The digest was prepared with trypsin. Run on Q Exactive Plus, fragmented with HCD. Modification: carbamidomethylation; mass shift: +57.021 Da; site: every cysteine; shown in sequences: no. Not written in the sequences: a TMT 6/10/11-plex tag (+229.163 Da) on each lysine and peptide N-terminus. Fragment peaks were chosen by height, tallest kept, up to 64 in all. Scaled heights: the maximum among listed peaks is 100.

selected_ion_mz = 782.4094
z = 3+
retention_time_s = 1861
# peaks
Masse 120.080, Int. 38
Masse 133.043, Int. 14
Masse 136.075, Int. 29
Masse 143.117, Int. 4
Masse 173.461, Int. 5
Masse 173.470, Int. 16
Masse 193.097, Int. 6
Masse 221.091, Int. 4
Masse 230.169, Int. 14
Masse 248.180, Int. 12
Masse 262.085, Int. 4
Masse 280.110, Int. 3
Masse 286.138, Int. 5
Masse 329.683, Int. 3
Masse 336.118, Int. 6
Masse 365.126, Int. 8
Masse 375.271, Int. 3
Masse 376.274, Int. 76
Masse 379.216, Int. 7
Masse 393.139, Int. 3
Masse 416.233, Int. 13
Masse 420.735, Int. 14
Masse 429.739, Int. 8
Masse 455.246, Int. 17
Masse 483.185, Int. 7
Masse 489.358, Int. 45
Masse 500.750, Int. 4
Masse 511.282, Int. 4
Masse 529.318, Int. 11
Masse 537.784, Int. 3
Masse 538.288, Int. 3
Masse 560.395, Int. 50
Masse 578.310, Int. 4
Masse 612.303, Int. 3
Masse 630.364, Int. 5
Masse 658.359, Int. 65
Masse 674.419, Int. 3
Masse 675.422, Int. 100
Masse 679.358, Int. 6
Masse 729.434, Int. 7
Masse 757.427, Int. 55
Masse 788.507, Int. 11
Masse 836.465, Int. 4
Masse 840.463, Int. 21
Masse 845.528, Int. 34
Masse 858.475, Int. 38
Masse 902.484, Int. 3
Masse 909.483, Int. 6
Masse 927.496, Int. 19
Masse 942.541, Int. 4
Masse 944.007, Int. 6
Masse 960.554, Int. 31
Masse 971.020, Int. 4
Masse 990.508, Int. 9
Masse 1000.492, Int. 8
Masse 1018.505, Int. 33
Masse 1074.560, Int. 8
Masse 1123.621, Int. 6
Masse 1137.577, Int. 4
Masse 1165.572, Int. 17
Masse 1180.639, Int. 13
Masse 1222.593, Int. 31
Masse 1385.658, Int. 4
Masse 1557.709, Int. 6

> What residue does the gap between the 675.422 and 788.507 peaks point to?
Gap: 113.085 | Match: leucine or isoleucine (L/I) | Residue mass: 113.084

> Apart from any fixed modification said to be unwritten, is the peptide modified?
Modifications to report: none.

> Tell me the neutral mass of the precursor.
That works out to 2344.206 Da: (m/z − 1.00728) × 3.

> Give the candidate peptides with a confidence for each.
1) ADIEVTCFGYDGIDAIK (99%)

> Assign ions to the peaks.
120.080 imm F
133.043 imm C(cam)
136.075 imm Y
193.097 int(GY-CO)
221.091 int(GY)
230.169 tag ion
262.085 int(TC)
286.138 int(DGI)
336.118 int(GYD)
365.126 int(CFG)
376.274 y(1)
393.139 int(GYDG)
416.233 b(2)
483.185 int(FGYD)
489.358 y(2)
529.318 b(3)
560.395 y(3)
630.364 a(4)
658.359 b(4)
675.422 y(4)
729.434 a(5)
757.427 b(5)
788.507 y(5)
840.463 b(6)-H2O
845.528 y(6)
858.475 b(6)
942.541 y(7)-H2O
960.554 y(7)
990.508 a(7)
1000.492 b(7)-H2O
1018.505 b(7)
1123.621 y(8)
1137.577 a(8)
1165.572 b(8)
1180.639 y(9)
1222.593 b(9)
1385.658 b(10)
1557.709 b(12)

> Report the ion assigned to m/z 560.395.
m/z: 560.395 | Ion: y(3) | Description: the last 3 residues (AIK), charge 1+

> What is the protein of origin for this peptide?
Eukaryotic translation initiation factor 2 subunit alpha (CTHT_0032740, G0S597, Chaetomium thermophilum), residues 186 to 202.